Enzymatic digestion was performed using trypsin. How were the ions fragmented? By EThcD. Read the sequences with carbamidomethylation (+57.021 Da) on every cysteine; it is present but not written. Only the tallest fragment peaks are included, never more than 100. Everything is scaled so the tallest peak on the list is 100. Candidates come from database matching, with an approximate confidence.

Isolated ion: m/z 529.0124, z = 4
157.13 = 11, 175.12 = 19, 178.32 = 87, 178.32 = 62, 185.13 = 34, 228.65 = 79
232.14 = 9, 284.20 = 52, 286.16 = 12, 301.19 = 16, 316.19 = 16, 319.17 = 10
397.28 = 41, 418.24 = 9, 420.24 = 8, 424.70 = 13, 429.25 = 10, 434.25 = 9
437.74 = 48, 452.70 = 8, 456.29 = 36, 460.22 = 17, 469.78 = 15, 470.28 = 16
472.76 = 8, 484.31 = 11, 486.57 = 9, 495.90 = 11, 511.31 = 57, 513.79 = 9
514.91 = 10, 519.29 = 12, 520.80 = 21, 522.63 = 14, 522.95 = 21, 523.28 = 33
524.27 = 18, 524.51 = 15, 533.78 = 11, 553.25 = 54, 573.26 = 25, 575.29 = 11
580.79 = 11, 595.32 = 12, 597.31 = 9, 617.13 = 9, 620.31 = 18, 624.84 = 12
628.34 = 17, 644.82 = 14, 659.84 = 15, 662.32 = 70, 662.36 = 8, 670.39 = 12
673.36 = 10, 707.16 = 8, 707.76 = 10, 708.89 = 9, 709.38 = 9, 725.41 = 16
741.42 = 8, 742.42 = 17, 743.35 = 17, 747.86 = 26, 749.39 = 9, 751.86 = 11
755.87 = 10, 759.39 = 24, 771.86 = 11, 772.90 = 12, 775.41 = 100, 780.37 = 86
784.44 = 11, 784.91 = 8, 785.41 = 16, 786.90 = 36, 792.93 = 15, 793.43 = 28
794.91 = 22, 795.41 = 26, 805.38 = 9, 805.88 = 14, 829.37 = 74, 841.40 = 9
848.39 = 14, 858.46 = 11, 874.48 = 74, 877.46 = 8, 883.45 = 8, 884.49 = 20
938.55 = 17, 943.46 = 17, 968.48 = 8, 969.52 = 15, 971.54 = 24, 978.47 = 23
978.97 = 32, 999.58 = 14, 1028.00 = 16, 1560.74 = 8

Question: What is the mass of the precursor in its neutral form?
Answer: (m/z − 1.00728) × 4 = 2112.020 Da.

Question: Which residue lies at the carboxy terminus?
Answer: Arginine (R)

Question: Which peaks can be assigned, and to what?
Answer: 175.12 y1+, 228.65 y4++, 286.16 y5++, 434.25 c3+, 452.70 b7++, 456.29 y4+, 495.90 b12+++, 514.91 b13+++, 524.51 precursor-H2O++++, 553.25 b14+++, 573.26 c9++, 597.31 z11++, 620.31 c5+, 628.34 y6+, 725.41 z7+, 741.42 y7+, 743.35 b12++, 747.86 z13++, 751.86 c12++, 755.87 y13++, 771.86 b13++, 780.37 c13++, 805.38 z14++, 805.88 z14++ isotope, 829.37 b14++, 969.52 z9+, 978.47 c17++, 978.97 c17++ isotope

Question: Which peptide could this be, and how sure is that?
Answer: YRPADDWSHFPLGDPIAR
Estimated confidence: 0.99
Not ruled out: none close

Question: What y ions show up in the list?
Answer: y1, y4, y5, y6, y7 and y13.

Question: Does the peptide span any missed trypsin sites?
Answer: Missed cleavages: none.